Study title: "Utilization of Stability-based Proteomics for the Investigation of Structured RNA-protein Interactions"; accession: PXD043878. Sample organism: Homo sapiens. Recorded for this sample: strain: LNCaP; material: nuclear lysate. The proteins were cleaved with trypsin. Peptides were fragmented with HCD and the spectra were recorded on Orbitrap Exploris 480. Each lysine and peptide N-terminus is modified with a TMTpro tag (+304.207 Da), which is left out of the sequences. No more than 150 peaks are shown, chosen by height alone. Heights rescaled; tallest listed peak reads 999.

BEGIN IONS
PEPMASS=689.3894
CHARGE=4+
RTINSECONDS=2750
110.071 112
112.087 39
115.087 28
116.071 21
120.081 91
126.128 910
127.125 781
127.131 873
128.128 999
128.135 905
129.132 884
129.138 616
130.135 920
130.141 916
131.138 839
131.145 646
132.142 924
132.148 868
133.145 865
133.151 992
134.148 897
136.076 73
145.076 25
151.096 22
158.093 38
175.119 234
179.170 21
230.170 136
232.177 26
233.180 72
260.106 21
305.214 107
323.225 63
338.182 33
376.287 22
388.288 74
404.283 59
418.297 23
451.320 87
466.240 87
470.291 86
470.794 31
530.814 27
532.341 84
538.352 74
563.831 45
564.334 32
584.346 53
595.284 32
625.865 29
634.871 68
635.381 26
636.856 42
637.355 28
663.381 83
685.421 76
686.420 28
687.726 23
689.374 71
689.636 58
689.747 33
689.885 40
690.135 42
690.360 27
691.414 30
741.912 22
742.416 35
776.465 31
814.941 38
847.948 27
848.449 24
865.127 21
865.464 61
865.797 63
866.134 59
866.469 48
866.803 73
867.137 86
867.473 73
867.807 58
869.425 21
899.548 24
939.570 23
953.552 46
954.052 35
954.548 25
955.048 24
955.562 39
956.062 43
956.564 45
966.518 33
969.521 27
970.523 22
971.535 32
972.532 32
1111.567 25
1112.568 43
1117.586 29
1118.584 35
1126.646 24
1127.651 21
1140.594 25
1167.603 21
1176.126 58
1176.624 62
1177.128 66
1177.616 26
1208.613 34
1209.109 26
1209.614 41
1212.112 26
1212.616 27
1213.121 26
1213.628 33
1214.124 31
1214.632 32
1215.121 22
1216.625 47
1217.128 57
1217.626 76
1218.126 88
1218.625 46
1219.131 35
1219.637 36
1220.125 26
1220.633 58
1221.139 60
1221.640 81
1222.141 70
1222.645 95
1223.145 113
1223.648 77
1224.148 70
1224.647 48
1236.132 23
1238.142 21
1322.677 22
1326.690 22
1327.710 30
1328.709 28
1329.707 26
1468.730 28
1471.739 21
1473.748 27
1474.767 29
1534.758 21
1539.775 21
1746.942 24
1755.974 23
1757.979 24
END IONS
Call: VAGMLQRPDQLDKVEQYR, probability 0.99
Mods: only the fixed ones
Elemental formula: C108[13C]14H202N30[15N]4O35S
Observed mass: 2753.528 Da
Interpreted peaks:
* 112.087 = Imm-R-NH3
* 126.128 = reporter
* 127.125 = reporter
* 127.131 = reporter
* 128.128 = reporter
* 128.135 = reporter
* 129.132 = reporter
* 129.138 = reporter
* 130.135 = reporter
* 130.141 = reporter
* 131.138 = reporter
* 131.145 = reporter
* 132.142 = reporter
* 132.148 = reporter
* 133.145 = reporter
* 133.151 = reporter
* 134.148 = reporter
* 136.076 = Imm-Y
* 158.093 = y(1)-NH3
* 175.119 = y(1)
* 260.106 = int(AGM)
* 305.214 = cleaved tag
* 338.182 = y(2)
* 376.287 = a(1)
* 404.283 = b(1)
* 466.240 = y(3)
* 530.814 = b(7) 2+
* 532.341 = b(3)
* 563.831 = y(6) 2+
* 564.334 = y(6) 2+ 13C
* 595.284 = y(4)
* 636.856 = b(9) 2+
* 637.355 = b(9) 2+ 13C
* 663.381 = b(4)
* 687.726 = b(13) 3+
* 741.912 = y(9) 2+
* 742.416 = y(9) 2+ 13C
* 776.465 = b(5)
* 814.941 = b(12) 2+
* 847.948 = y(11) 2+
* 848.449 = y(11) 2+ 13C
* 1126.646 = y(6)
* 1127.651 = y(6) 13C
* 1140.594 = y(16) 2+
* 1167.603 = y(17)-NH3 2+
* 1176.126 = y(17) 2+
* 1176.624 = y(17) 2+ 13C
* 1177.128 = y(17) 2+ 13C2